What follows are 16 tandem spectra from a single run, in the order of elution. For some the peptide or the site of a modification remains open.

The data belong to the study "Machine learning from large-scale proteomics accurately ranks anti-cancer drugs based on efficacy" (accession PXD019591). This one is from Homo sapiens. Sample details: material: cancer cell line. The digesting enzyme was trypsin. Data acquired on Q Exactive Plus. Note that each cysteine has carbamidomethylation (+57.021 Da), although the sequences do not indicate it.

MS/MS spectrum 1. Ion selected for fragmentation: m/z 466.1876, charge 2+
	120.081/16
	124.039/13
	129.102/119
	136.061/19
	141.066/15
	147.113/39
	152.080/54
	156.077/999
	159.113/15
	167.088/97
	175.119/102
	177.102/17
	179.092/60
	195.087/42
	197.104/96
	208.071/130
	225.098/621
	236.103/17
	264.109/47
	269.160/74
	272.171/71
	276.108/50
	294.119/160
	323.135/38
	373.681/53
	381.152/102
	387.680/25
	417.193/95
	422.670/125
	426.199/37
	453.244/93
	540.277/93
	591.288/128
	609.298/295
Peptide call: SHS[Phospho]SPSLH, 95%
Modified residues: phosphorylation on S3
Formula: C35H55N12O16P
Precursor mass error: +1.1 ppm
Share of listed intensity explained: 71%
Bond coverage: 6 of 7
Order not fixed by the main ion series: P5-S6
Fragment assignments: y1 at 156.08 | b2 at 225.10 | y6-H3PO4 at 609.30 | b3-H3PO4 at 294.12 | y7 2+ at 422.67 | b4-H3PO4 at 381.15 | a2 at 197.10 | p-H3PO4 2+ at 417.19 | y4 at 453.24 | y5 at 540.28 | y2 at 269.16 | y7-H3PO4 2+ at 373.68

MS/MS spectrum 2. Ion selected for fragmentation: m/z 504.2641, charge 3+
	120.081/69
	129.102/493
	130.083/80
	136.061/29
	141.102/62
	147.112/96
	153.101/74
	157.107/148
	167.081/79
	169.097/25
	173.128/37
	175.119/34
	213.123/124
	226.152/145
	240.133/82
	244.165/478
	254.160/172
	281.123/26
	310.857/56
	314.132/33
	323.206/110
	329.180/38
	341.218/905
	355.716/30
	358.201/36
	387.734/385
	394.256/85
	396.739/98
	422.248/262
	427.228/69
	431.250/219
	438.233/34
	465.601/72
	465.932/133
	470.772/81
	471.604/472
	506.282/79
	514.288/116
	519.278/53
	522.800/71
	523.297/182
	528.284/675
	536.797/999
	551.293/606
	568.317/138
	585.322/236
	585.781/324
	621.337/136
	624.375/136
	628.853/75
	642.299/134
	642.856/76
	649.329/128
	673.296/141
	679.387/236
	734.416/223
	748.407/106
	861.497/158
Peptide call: RPPAEKLS[Phospho]PNPPK, 99%
Modified residues: phosphorylation on S8
Formula: C64H108N19O21P
Precursor mass error: -0.0 ppm
Share of listed intensity explained: 70%
Bond coverage: 8 of 12
Order not fixed by the main ion series: R1-P2, P3-A4, S8-N10
Fragment assignments: b10-H3PO4 2+ at 536.80 | y3 at 341.22 | b5 at 551.29 | y1-H2O at 129.10 | y2 at 244.17 | p-H3PO4 3+ at 471.60 | b7-H2O 2+ at 387.73 | b10 2+ at 585.78 | b4 at 422.25 | b11-H3PO4 2+ at 585.32 | b6 at 679.39 | y7-H3PO4 at 734.42 | b8-H3PO4 2+ at 431.25 | a5 at 523.30 | b2 at 254.16 | b8-H3PO4 at 861.50 | y2-H2O at 226.15 | y6-H3PO4 at 621.34 | y3-H2O at 323.21 | b7 2+ at 396.74 | y1 at 147.11 | a4 at 394.26 | y12-H3PO4 2+ at 628.85 | PA-CO internal at 141.10 | AEK internal at 329.18 | y4-NH3 at 438.23 | PA internal at 169.10

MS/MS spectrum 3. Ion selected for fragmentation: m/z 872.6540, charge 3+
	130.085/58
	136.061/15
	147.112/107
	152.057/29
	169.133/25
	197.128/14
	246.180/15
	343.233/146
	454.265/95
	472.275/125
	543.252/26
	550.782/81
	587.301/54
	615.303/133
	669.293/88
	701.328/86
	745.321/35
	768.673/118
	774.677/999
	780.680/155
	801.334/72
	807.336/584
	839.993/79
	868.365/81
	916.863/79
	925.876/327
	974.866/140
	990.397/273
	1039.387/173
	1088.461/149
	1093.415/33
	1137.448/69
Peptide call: GEAERGS[Phospho]GGS[Phospho]S[Phospho]GDELREDDEPVK, 85%
Modified residues: phosphorylation on S7, phosphorylation on S10 and phosphorylation on S11
Formula: C93H153N30O52P3
Precursor mass error: -2.3 ppm
Share of listed intensity explained: 24%
Bond coverage: 9 of 22
Order not fixed by the main ion series: G1-R5, G6-S11, G12-D13, L15-D18
Fragment assignments: y3 at 343.23 | y10 2+ at 615.30 | y4 at 472.28 | y1 at 147.11 | y4-H2O at 454.27 | b7-H3PO4 at 669.29 | y12 2+ at 701.33 | y9 2+ at 550.78 | p-H3PO4 3+ at 839.99 | y1-NH3 at 130.09 | y5 at 587.30 | b5 at 543.25 | y2 at 246.18

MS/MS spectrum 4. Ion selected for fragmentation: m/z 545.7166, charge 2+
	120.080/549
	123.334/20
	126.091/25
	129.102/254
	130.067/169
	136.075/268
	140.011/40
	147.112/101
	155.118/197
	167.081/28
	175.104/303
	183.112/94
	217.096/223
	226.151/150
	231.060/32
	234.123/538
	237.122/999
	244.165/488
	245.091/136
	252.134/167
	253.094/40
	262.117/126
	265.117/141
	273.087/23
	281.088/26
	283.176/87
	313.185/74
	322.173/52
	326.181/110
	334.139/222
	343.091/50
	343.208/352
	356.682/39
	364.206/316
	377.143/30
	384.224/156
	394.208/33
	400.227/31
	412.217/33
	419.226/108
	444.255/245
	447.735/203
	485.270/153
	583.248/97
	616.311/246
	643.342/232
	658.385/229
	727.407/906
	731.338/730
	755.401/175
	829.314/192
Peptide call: NFDMTAS[Phospho]PK, 98%
Modified residues: phosphorylation on S7
Formula: C43H68N11O18PS
Precursor mass error: -1.4 ppm
Share of listed intensity explained: 38%
Bond coverage: 5 of 8
Order not fixed by the main ion series: N1-F2, T5-S7
Fragment assignments: y7-H3PO4 at 731.34 | F immonium at 120.08 | a2 at 234.12 | y2 at 244.17 | y1-H2O at 129.10 | y6-H3PO4 at 616.31 | y7 at 829.31 | y4-H3PO4 at 384.22 | y5-H3PO4 at 485.27 | b2-NH3 at 245.09 | b2 at 262.12 | y1 at 147.11 | y5 at 583.25 | y3-H3PO4 at 313.19 | b3 at 377.14

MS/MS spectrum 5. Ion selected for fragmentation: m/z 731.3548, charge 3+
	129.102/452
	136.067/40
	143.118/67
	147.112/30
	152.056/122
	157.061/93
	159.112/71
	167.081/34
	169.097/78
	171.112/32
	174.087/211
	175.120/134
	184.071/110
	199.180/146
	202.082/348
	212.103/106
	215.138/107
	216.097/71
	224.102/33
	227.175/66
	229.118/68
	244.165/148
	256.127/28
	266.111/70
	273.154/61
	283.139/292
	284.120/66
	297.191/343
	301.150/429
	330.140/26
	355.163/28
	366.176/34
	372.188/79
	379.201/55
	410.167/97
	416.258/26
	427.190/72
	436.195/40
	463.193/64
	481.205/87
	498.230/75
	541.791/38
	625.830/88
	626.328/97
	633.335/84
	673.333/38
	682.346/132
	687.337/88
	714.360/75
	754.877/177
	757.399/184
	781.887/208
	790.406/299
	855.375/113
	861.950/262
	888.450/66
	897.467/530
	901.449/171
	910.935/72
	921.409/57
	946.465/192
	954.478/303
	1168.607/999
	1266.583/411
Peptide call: NSVAGSNPAKPGLGSPGRYS[Phospho]PV, 90%
Modified residues: phosphorylation on S20
Formula: C91H147N28O33P
Precursor mass error: +0.1 ppm
Share of listed intensity explained: 57%
Bond coverage: 8 of 21
Order not fixed by the main ion series: N1-S2, G5-N7, P8-K10, P11-G14, P16-S20, P21-V22
Fragment assignments: y12-H3PO4 at 1168.61 | b3 at 301.15 | y12 at 1266.58 | b2 at 202.08 | PAK internal at 297.19 | b3-H2O at 283.14 | y18-H3PO4 2+ at 861.95 | a2 at 174.09 | y15 2+ at 781.89 | y7-H3PO4 at 757.40 | y9-H3PO4 at 901.45 | y7 at 855.38 | b2-H2O at 184.07 | y2 at 215.14 | NP internal at 212.10 | b14 2+ 13C at 626.33 | b14 2+ at 625.83 | b4 at 372.19 | PA internal at 169.10 | b6-H2O at 498.23 | y18 2+ at 910.94 | AGS internal at 216.10 | VA-CO internal at 143.12 | b3-NH3 at 284.12 | y8-NH3 2+ at 463.19 | a3 at 273.15 | y7-H3PO4 2+ at 379.20 | VA internal at 171.11 | b4-NH3 at 355.16 | AGSN internal at 330.14

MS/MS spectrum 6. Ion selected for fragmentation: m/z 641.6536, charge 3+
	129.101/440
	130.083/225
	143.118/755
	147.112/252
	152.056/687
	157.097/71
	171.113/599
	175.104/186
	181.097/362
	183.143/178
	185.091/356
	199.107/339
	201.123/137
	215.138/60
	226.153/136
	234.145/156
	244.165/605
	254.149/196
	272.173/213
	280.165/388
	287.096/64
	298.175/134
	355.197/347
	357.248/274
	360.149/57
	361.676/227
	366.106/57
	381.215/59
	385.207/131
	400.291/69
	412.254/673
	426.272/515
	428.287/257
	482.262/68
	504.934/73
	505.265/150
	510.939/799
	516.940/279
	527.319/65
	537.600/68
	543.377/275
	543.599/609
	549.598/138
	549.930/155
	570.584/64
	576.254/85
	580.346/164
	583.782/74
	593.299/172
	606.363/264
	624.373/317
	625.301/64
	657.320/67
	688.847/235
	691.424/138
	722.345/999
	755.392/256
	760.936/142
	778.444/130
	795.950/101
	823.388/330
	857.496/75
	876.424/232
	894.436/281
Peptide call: AVTTPTVSSGQATPTS[Phospho]PIK, 95%
Modified residues: phosphorylation on S16
Formula: C79H136N21O32P
Precursor mass error: -0.4 ppm
Share of listed intensity explained: 46%
Bond coverage: 8 of 18
Order not fixed by the main ion series: A1-V2, T3-S8, S9-Q11, T15-S16, P17-I18
Fragment assignments: y6 at 722.35 | a2 at 143.12 | a3 at 244.17 | b2 at 171.11 | y4-H3PO4 at 426.27 | y1-H2O at 129.10 | PTV-H2O internal at 280.17 | b4-H2O at 355.20 | y7 at 823.39 | y6-H3PO4 at 624.37 | y8 at 894.44 | y3 at 357.25 | y1 at 147.11 | y8-H2O at 876.42 | y6 2+ at 361.68 | b3-H2O at 254.15 | PTV internal at 298.18 | PTVS internal at 385.21 | y11 2+ at 583.78 | y5-H3PO4 at 527.32 | y5 at 625.30 | SSGQ internal at 360.15 | PTS[Phospho] internal at 366.11

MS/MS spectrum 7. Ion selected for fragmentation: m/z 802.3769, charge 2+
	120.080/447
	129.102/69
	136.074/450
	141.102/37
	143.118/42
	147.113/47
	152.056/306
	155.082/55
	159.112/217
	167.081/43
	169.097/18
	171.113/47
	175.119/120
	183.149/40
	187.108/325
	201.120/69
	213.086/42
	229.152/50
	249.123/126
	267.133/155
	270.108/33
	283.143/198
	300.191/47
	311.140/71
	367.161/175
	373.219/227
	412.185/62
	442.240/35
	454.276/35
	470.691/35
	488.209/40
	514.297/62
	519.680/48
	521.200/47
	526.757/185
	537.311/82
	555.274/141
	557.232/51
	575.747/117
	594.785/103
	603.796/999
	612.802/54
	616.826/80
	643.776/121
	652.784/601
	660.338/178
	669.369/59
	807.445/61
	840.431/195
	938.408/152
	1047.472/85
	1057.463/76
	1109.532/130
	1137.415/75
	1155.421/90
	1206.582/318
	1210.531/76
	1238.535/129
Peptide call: SVLPGPDGNINS[Phospho]PTR, 99%
Modified residues: phosphorylation on S12
Formula: C64H107N20O26P
Precursor mass error: -0.7 ppm
Share of listed intensity explained: 56%
Bond coverage: 6 of 14
Order not fixed by the main ion series: S1-V2, P4-G5, P6-D7, G8-S12, P13-T14
Fragment assignments: y12-H3PO4 2+ at 603.80 | y12 2+ at 652.78 | b2 at 187.11 | y12-H3PO4 at 1206.58 | y3 at 373.22 | a2 at 159.11 | y8-H3PO4 at 840.43 | y10-H3PO4 2+ at 526.76 | y13-H3PO4 2+ at 660.34 | PGPD internal at 367.16 | y8 at 938.41 | y11-H3PO4 2+ at 555.27 | y11-H3PO4 at 1109.53 | y12-H2O 2+ at 643.78 | y1 at 175.12 | y10 2+ at 575.75 | y6-H3PO4 at 669.37 | PG internal at 155.08 | b3 at 300.19 | PD internal at 213.09 | y4-H3PO4 at 442.24 | GPD internal at 270.11 | b2-H2O at 169.10

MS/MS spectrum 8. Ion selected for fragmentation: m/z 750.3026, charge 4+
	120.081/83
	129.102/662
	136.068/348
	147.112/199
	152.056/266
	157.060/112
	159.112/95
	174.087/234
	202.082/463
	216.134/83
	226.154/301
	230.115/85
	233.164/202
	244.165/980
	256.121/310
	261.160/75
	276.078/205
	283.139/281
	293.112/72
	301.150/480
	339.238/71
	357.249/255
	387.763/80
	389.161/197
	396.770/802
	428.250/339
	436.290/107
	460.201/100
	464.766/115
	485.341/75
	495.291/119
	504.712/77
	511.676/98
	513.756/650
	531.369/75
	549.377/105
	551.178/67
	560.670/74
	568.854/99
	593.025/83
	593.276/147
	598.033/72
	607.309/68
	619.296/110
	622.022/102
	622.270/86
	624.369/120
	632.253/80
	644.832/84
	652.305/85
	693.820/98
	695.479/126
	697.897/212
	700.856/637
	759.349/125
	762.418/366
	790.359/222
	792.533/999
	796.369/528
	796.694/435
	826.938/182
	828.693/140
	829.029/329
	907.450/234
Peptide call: NSVQS[Phospho]GES[Phospho]DS[Phospho]DEEEESKEPPIKLPK, 90%
Modified residues: phosphorylation on S5, phosphorylation on S8 and phosphorylation on S10
Formula: C114H187N30O58P3
Precursor mass error: -0.2 ppm
Share of listed intensity explained: 48%
Bond coverage: 12 of 24
Order not fixed by the main ion series: N1-S2, Q4-D11, S16-E18, P20-I21
Fragment assignments: y7 at 792.53 | y2 at 244.17 | y7 2+ at 396.77 | y1-H2O at 129.10 | b3 at 301.15 | b2 at 202.08 | y13 2+ at 762.42 | y2-H2O at 226.15 | b3-H2O at 283.14 | y3 at 357.25 | a2 at 174.09 | y12 2+ at 697.90 | y1 at 147.11 | y14 2+ at 826.94 | y6 at 695.48 | y11-H2O 2+ at 624.37 | PPIK internal at 436.29 | PPIKL internal at 549.38 | y10 2+ at 568.85 | y4 at 485.34 | y3-H2O at 339.24

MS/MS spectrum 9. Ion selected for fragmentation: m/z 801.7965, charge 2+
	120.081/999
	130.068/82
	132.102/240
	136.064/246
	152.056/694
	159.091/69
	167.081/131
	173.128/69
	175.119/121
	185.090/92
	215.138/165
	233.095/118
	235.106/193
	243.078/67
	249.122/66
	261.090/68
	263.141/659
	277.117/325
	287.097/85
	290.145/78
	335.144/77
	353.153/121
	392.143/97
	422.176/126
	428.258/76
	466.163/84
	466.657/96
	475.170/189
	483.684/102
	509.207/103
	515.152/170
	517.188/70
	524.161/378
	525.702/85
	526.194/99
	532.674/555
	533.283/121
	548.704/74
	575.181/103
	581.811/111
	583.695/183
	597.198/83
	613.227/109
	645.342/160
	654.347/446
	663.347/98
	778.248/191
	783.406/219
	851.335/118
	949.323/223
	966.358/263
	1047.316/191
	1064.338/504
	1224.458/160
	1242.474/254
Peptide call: SQHS[Phospho]SGNGNDFEMI, 75% / SQHSS[Phospho]GNGNDFEMI, 15% / S[Phospho]QHSSGNGNDFEMI, 5%
Too few site-determining ions to place the modification firmly.
Fragment assignments (best match): F immonium at 120.08 | y2 at 263.14 | b10 2+ at 532.67 | b10 at 1064.34 | b10-NH3 2+ at 524.16 | FE internal at 277.12 | b10-H3PO4 at 966.36 | b12-H3PO4 at 1242.47 | y1 at 132.10 | b9 at 949.32 | b7 at 778.25 | b10-NH3 at 1047.32 | b4-H3PO4 at 422.18 | b3 at 353.15 | EM-CO internal at 233.10 | b9-H3PO4 at 851.34 | b5-H3PO4 at 509.21 | b10-H3PO4 2+ at 483.68 | DFE internal at 392.14 | GND internal at 287.10 | b11-H2O 2+ at 597.20 | b3-H2O at 335.14 | EM internal at 261.09 | EM-H2O internal at 243.08 | FE-CO internal at 249.12

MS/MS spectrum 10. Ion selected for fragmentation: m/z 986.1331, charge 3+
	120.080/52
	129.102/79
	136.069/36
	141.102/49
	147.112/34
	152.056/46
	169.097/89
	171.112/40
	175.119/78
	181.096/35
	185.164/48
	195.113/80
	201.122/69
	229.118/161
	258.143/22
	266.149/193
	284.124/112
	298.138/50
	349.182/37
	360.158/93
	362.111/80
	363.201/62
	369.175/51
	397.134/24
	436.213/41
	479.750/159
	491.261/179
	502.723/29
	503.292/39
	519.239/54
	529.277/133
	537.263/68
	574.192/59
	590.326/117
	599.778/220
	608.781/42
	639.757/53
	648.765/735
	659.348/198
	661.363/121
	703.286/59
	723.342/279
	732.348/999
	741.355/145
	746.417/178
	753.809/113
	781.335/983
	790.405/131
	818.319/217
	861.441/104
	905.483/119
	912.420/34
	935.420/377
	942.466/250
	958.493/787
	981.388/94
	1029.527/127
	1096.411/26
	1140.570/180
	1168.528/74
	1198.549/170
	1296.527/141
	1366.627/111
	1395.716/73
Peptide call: VGVPPPAQPAPGEPTPPAPPS[Phospho]PDWTSSSR, 90%
Modified residues: phosphorylation on S21
Formula: C129H195N34O44P
Precursor mass error: -1.0 ppm
Share of listed intensity explained: 58%
Bond coverage: 9 of 28
Order not fixed by the main ion series: V1-Q8, P9-T15, P16-A18, P19-S21, P22-D23
Fragment assignments: y14-H3PO4 2+ at 732.35 | y14 2+ at 781.34 | y11 2+ at 648.77 | y8 at 935.42 | y6 at 723.34 | y11-H3PO4 2+ at 599.78 | PPA internal at 266.15 | PPPAQ internal at 491.26 | b8 at 746.42 | y11-H3PO4 at 1198.55 | y11 at 1296.53 | PGE internal at 284.12 | y13-H3PO4 at 1366.63 | PA internal at 169.10 | PP internal at 195.11 | PPS[Phospho] internal at 362.11 | a2 at 129.10 | y1 at 175.12 | b15 at 1395.72 | y5 at 537.26 | PPPA internal at 363.20 | PPS[Phospho]PD internal at 574.19 | y11-H2O 2+ at 639.76 | PA-CO internal at 141.10 | y4 at 436.21 | y3 at 349.18 | y9-H3PO4 2+ at 502.72

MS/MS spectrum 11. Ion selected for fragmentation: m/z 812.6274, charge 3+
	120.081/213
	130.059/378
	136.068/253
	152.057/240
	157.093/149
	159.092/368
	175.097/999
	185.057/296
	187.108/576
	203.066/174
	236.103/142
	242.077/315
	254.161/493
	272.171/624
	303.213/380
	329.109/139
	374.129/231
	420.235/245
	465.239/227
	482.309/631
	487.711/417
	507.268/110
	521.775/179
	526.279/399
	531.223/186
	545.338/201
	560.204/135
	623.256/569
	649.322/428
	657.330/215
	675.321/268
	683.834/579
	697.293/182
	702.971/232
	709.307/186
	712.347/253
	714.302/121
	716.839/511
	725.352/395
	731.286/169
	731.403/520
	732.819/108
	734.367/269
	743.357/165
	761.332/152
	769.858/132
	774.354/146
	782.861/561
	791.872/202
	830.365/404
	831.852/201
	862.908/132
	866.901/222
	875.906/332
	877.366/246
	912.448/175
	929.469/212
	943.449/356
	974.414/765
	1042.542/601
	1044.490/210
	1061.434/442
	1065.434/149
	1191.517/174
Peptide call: DSGNWDT[Phospho]S[Phospho]GSELS[Phospho]EGELEKR, 40% / DSGNWDTS[Phospho]GS[Phospho]ELS[Phospho]EGELEKR, 25% / DSGNWDT[Phospho]SGS[Phospho]ELS[Phospho]EGELEKR, 15%
Too few site-determining ions to place the modification firmly.
Fragment assignments (best match): y9-H3PO4 at 1042.54 | y6 at 731.40 | y2 at 303.21 | W immonium at 159.09 | b3-H2O at 242.08 | b2-H2O at 185.06 | b4 at 374.13 | y8-H3PO4 2+ at 465.24 | y8-H3PO4 at 929.47 | y4 at 545.34 | y9-H3PO4 2+ at 521.78 | b2 at 203.07 | b5 at 560.20

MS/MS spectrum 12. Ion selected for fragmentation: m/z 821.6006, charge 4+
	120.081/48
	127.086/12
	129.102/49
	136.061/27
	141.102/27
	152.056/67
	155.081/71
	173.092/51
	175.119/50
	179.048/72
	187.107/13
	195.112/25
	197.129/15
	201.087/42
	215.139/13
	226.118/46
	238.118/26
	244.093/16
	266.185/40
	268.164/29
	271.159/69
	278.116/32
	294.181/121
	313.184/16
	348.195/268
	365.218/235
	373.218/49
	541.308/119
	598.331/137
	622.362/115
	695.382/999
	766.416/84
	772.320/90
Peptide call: AEPAS[Phospho]PDS[Phospho]PKGSS[Phospho]ETETEPPVALAPGPAPTR, 20% / AEPAS[Phospho]PDS[Phospho]PKGS[Phospho]SETETEPPVALAPGPAPTR, 20% / AEPAS[Phospho]PDS[Phospho]PKGSSETET[Phospho]EPPVALAPGPAPTR, 10% / AEPAS[Phospho]PDS[Phospho]PKGSSET[Phospho]ETEPPVALAPGPAPTR, 10%
Too few site-determining ions to place the modification firmly.
Fragment assignments (best match): y7 at 695.38 | y7 2+ at 348.20 | PPVA internal at 365.22 | y6 at 598.33 | PPV internal at 294.18 | y5 at 541.31 | y13 2+ at 622.36 | y8 at 766.42 | PG internal at 155.08 | y5 2+ at 271.16 | a2 at 173.09 | y1 at 175.12 | y3 at 373.22 | APG internal at 226.12 | b2 at 201.09 | PVA internal at 268.16 | PP internal at 195.11 | PV internal at 197.13 | PG-CO internal at 127.09

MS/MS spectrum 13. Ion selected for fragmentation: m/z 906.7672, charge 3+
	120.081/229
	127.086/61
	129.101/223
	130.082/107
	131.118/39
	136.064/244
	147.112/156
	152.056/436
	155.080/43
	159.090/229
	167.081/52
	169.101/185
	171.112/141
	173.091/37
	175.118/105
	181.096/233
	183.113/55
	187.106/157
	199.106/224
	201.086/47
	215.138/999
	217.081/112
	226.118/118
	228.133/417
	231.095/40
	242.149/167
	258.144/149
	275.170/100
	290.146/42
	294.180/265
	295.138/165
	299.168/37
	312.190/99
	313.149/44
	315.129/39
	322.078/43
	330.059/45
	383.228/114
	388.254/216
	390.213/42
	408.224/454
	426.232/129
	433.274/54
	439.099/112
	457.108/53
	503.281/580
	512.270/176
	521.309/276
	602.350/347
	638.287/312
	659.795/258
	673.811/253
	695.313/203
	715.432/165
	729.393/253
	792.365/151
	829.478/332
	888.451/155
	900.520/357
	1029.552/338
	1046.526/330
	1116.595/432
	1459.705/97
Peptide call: INPTIAEGPS[Phospho]PTSEGASEANLVDLQK, 60% / INPTIAEGPSPTS[Phospho]EGASEANLVDLQK, 20% / INPTIAEGPSPT[Phospho]SEGASEANLVDLQK, 5%
Too few site-determining ions to place the modification firmly.
Fragment assignments (best match): y4 at 503.28 | b4-H2O at 408.22 | y10 at 1116.60 | b2 at 228.13 | y8 at 900.52 | y5 at 602.35 | y9 at 1029.55 | y7 at 829.48 | b5-H2O at 521.31 | PTI-H2O internal at 294.18 | y1-H2O at 129.10 | y3 at 388.25 | PTIAE internal at 512.27 | y6 at 715.43 | NPT-H2O internal at 295.14 | y1 at 147.11 | y2-NH3 at 258.14 | b4 at 426.23 | PTIA internal at 383.23 | y2 at 275.17 | PTI internal at 312.19 | NPT internal at 313.15 | GPS[Phospho] internal at 322.08 | EAN internal at 315.13 | ANL internal at 299.17

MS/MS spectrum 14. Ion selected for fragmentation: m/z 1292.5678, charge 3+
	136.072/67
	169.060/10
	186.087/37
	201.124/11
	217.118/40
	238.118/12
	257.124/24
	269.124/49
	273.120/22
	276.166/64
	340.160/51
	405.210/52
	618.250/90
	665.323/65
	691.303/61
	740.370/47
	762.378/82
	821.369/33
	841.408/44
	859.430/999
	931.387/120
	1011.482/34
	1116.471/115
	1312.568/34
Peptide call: GQPGNAYDGAGQPSAAYLSMSQGAVANANST[Phospho]PPPYERT, 50% / GQPGNAYDGAGQPSAAYLSMSQGAVANANS[Phospho]TPPPYERT, 30%
Too few site-determining ions to place the modification firmly.
Fragment assignments (best match): y7 at 859.43 | b10 at 931.39 | b12 at 1116.47 | PGNAYD internal at 618.25 | y6 at 762.38 | y5 at 665.32 | y2 at 276.17 | y3 at 405.21 | b4 at 340.16 | PGN internal at 269.12 | PPPYER internal at 740.37 | b2 at 186.09 | y11 at 1312.57 | AGQ internal at 257.12 | SQG internal at 273.12 | LS internal at 201.12 | b2-NH3 at 169.06

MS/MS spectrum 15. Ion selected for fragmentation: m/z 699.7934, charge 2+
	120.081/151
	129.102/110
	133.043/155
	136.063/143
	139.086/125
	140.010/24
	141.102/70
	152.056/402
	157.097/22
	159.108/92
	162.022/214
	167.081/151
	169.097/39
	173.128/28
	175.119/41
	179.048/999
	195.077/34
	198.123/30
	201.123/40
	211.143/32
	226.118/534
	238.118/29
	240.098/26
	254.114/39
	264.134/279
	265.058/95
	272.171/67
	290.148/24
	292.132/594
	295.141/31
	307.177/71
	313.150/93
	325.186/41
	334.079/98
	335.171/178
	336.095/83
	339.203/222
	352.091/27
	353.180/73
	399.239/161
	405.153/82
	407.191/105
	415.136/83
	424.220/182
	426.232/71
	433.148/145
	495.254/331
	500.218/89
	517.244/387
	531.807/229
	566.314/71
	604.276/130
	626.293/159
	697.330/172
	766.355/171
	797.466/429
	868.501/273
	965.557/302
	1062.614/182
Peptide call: S[Phospho]PSVAAMASPQLC, 99%
Modified residues: phosphorylation on S1
Formula: C54H92N15O22PS2
Precursor mass error: +0.1 ppm
Share of listed intensity explained: 46%
Bond coverage: 6 of 12
Order not fixed by the main ion series: S1-P2, V4-A8, P10-Q11
Fragment assignments: y1 at 179.05 | y2 at 292.13 | y4 at 517.24 | b6-H3PO4 at 495.25 | PQL internal at 339.20 | b5-H3PO4 at 424.22 | b8-H3PO4 at 697.33 | b7-H3PO4 at 626.29 | C(cam) immonium at 133.04 | b2-H3PO4 at 167.08 | b4-H2O at 433.15 | y5 at 604.28 | b3-H2O at 334.08 | b2 at 265.06 | SPQ internal at 313.15 | y4-NH3 at 500.22 | b4-H3PO4 at 353.18 | SPQL internal at 426.23 | b3-H3PO4 at 254.11 | SPQ-H2O internal at 295.14 | b3 at 352.09 | a1 at 140.01

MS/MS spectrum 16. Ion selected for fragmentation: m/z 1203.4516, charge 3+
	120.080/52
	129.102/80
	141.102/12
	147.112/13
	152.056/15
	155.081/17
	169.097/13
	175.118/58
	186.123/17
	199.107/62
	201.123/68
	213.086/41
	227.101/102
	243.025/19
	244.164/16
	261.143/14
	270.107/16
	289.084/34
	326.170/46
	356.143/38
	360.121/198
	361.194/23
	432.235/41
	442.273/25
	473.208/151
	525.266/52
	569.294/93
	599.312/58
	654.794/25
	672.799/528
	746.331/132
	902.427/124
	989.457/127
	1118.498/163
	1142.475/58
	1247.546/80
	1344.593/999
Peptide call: GKGNIETS[Phospho]S[Phospho]EDEDDT[Phospho]ADLFPEESGFEHAWR, 30% / GKGNIET[Phospho]S[Phospho]S[Phospho]EDEDDTADLFPEESGFEHAWR, 25% / GKGNIET[Phospho]S[Phospho]SEDEDDT[Phospho]ADLFPEESGFEHAWR, 15% / GKGNIET[Phospho]SS[Phospho]EDEDDT[Phospho]ADLFPEESGFEHAWR, 15%
Too few site-determining ions to place the modification firmly.
Fragment assignments (best match): y11 at 1344.59 | y11 2+ at 672.80 | y9 at 1118.50 | y12 2+ at 746.33 | y8 at 989.46 | y7 at 902.43 | PE internal at 227.10 | y4 at 569.29 | y10 at 1247.55 | PE-CO internal at 199.11 | y1 at 175.12 | b6 at 599.31 | F immonium at 120.08 | y3 at 432.24 | PEE internal at 356.14 | y2 at 361.19 | b2 at 186.12 | b2-NH3 at 169.10